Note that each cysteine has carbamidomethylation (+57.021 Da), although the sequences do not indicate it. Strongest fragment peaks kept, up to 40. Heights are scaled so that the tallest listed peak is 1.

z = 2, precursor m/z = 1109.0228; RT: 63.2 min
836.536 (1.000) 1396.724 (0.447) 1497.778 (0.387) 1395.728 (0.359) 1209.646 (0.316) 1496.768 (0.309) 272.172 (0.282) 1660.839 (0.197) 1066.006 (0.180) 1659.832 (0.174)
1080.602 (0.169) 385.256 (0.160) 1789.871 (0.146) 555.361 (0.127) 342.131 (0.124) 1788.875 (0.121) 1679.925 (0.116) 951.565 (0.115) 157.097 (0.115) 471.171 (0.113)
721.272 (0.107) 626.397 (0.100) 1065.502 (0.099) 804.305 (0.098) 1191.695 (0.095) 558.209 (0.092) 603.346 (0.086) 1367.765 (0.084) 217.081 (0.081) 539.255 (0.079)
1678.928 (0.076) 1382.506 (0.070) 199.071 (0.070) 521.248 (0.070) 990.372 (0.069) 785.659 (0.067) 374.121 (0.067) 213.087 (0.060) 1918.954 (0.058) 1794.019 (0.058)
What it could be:
  SPN(deam)EEYTWEEDPLAGIIPR - 0.90
Mods: deamidation on N3; Molecular formula: C99H145N23O35; Theoretical neutral mass: 2216.0273 Da; Intensity explained: 85%; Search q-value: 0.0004; Measured neutral mass: 2216.031 Da
Labelled peaks:
272.17 → y2
385.26 → y3
555.36 → y5
626.40 → y6
836.54 → y8
951.57 → y9
1080.60 → y10
1209.65 → y11
1395.73 → y12
1496.77 → y13
1659.83 → y14
1788.88 → y15
1065.50 → y18^2+
558.21 → b5
721.27 → b6
804.31 → b7-H2O
990.37 → b8-H2O
157.10 → a2
213.09 → int PN(deam)
342.13 → int PN(deam)E
374.12 → int N(deam)EE
471.17 → int PN(deam)EE
1066.01 → y18^2+ isotope
1396.72 → y12 isotope
1497.78 → y13 isotope
1660.84 → y14 isotope
1789.87 → y15 isotope

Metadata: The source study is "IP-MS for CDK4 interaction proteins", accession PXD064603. The biological material was derived from Homo sapiens. The sample: strain: HEK-293T; material: cells; genotype: Flag empty vector; treatment: anti-Flag immunoprecipitation; time: 48 h after transfection; extract: Flag M2-agarose pull-down, SDS-PAGE. Protease: trypsin. Mass spectrometer Orbitrap Fusion Lumos, fragmentation HCD.